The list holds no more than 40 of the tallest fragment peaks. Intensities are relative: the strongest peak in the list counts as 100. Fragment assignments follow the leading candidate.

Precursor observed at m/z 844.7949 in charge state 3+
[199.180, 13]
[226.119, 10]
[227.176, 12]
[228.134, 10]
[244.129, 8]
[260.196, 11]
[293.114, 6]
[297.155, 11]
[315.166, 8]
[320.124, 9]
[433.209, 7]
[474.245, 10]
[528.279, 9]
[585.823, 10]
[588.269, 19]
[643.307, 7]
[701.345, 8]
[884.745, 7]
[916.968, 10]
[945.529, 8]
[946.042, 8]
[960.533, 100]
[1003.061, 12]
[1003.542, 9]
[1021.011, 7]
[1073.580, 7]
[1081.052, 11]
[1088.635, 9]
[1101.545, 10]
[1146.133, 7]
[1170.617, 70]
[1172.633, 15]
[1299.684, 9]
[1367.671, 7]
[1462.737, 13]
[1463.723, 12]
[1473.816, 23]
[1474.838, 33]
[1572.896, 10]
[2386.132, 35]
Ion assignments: 960.533 (y8), 1473.816 (y14), 588.269 (internal-PEFVD), 1003.061 (y19^2), 260.196 (y2), 297.155 (b3-H2O), 226.119 (b2-H2O), 1572.896 (y15), 528.279 (b5), 320.124 (internal-DGF), 1088.635 (y9), 945.529 (y18^2), 315.166 (b3), 701.345 (internal-PEFVDI), 244.129 (b2), 433.209 (internal-DGFL), 643.307 (b6)
Top candidate: DKANVDGFLVGGASLKPEFVDIIK
How sure: 0.90
Not ruled out: nothing close
Modifications: none
Molecular formula: C116H186N28O35
Calculated mass: 2531.3635 Da
Mass error: -0.3 ppm
Explained intensity: 45%
Cleavages seen: 9 of 23
From protein: Triosephosphate isomerase (TPI1, Q9P940)
Location: 222-245
Precursor neutral mass: 2531.363 Da

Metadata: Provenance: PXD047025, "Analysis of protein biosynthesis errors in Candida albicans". The sample comes from Candida albicans. Digestion protease: trypsin. Mass spectrometer: Q Exactive.